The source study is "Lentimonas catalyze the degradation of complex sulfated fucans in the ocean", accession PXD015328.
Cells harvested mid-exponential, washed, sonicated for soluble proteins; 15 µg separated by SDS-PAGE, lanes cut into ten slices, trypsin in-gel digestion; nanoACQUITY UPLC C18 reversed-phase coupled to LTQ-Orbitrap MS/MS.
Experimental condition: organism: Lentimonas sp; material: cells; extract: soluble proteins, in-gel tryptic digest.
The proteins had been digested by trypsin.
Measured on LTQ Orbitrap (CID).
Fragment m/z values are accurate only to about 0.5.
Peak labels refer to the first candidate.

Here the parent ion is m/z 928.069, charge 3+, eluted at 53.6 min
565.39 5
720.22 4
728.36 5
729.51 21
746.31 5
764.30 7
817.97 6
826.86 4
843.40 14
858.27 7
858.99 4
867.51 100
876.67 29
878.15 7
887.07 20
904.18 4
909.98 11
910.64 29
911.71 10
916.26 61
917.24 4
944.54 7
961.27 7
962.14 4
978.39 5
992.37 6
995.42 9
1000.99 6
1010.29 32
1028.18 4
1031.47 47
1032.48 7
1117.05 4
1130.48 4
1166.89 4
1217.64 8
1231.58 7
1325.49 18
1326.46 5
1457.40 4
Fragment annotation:
* 565.39 = y5
* 728.36 = y6
* 729.51 = y13 2+
* 746.31 = b7-H2O
* 764.30 = b7
* 817.97 = b15-H2O 2+
* 826.86 = b15 2+
* 843.40 = y7
* 867.51 = b16-H2O 2+
* 876.67 = b16 2+
* 887.07 = y16 2+
* 944.54 = y8
* 1000.99 = y18-H2O 2+
* 1010.29 = y18 2+
* 1028.18 = b19 2+
* 1031.47 = y9
* 1032.48 = y9 M+1
* 1117.05 = y20 2+
* 1130.48 = y10
* 1217.64 = b22 2+
* 1231.58 = y11
* 1325.49 = b12
* 1326.46 = b12 M+1
Call: EAGYETIM[Oxidation]VNSNPETVSTDYDTSDK
Posterior probability: 0.99
Mods: oxidation on M8 | Calculated monoisotopic mass: 2781.1811 Da | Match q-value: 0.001 | Precursor neutral mass: 2781.185 Da | Order not fixed by the main ion series: E1-E5, T6-I7, M8-V9, N10-N12, P13-E14, D21-T22, S23-K25